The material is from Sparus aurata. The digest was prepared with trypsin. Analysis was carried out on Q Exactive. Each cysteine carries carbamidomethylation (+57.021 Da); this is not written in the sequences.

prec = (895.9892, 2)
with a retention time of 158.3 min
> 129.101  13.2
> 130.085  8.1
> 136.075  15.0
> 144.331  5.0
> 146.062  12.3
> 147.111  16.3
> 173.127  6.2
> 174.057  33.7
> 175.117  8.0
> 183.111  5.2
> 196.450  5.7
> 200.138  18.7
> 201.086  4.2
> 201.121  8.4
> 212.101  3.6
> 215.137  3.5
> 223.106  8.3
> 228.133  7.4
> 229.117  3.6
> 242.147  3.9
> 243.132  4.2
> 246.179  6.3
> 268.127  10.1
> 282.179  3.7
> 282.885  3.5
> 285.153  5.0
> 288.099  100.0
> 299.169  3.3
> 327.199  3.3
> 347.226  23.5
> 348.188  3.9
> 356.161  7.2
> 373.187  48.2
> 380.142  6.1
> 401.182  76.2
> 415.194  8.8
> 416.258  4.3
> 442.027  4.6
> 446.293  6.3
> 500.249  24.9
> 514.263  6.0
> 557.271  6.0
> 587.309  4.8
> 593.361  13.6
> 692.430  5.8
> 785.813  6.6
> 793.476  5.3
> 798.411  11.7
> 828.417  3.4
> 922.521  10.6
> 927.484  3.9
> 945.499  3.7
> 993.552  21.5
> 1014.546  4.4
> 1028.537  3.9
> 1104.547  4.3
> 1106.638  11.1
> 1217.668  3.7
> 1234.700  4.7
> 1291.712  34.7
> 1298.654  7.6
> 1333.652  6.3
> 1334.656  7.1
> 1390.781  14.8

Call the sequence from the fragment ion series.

Since the precursor at m/z 895.9892 has charge 2+, its neutral mass is 1789.964 Da.

We read the y series from the C-terminus, starting from water plus a proton (19.018):
y1 147.111: +128.093 = K
y2 246.179: +99.068 = V
y3 347.226: +101.047 = T
y4 446.293: +99.067 = V
y5 593.361: +147.068 = F
y6 692.430: +99.069 = V
y7 793.476: +101.046 = T
y8 922.521: +129.045 = E
y9 993.552: +71.031 = A
y10 1106.638: +113.086 = L/I
y11 1234.700: +128.062 = Q
y12 1291.712: +57.012 = G
y13 1390.781: +99.069 = V
Spacing between the final y ion and MH+: 400.19 = a gap of unknown composition

b series, reading in from the N-terminus, initial value a proton (1.007):
b1 174.057: +173.050 = M with the terminal +42.01
b2 288.099: +114.042 = N
b3 401.182: +113.083 = L/I
b4 500.249: +99.067 = V
b5 557.271: +57.022 = G
b7 798.411: +241.140 = a gap that may be L/I + Q (this step gives no order)

(ac)-MNIVGQLAETVFVTVK matches; calculated mass 1789.965 Da. Caveat: nothing in these steps tells L from I.

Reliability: firm
Explained peaks: y1-18 at 129.101; y1-17 at 130.085; a1 at 146.062; y1 at 147.111; TV-28 internal at 173.127; b1 at 174.057; TV-18 internal at 183.111; NI-28 internal at 200.138; AE internal at 201.086; TV internal at 201.121; NI internal at 228.133; QL internal at 242.147; y2 at 246.179; VGQ internal at 285.153; b2 at 288.099; GQL internal at 299.169; NIV internal at 327.199; y3 at 347.226; TVF internal at 348.188; a3 at 373.187; b3 at 401.182; y4 at 446.293; b4 at 500.249; b5 at 557.271; y5 at 593.361; y6 at 692.430; y7 at 793.476; b7 at 798.411; y8 at 922.521; y9 at 993.552; y10 at 1106.638; y11-17 at 1217.668; y11 at 1234.700; y12 at 1291.712; y13 at 1390.781